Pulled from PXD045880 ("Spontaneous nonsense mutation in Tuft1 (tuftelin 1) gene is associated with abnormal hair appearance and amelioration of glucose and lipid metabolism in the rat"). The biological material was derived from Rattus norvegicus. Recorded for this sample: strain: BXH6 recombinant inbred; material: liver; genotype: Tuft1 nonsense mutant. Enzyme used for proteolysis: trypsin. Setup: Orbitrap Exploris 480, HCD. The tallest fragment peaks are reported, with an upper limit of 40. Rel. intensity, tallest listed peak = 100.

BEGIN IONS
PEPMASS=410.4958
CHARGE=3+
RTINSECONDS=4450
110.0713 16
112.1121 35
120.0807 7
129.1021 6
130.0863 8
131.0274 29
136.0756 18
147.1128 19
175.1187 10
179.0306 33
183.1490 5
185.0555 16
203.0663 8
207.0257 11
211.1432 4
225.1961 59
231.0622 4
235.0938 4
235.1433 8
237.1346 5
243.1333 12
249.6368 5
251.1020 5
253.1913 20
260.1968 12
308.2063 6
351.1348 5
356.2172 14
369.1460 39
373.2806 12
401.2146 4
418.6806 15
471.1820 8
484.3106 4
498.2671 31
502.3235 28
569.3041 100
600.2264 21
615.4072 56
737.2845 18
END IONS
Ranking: {"DDYVHEFC[Methylthio]R": "confident"}
Mods: methylthio (MMTS) blocking on C8; Chemical formula: C52H72N14O17S2; Intensity explained: 23%; Precursor neutral mass: 1228.466 Da; Order taken from the database: F7-C8
What each peak is: 110.0713 (immonium H); 120.0807 (immonium F); 136.0756 (immonium Y); 175.1187 (y1); 203.0663 (a2); 231.0622 (b2); 369.1460 (y5^2); 418.6806 (y6^2); 471.1820 (y3); 600.2264 (y4); 737.2845 (y5)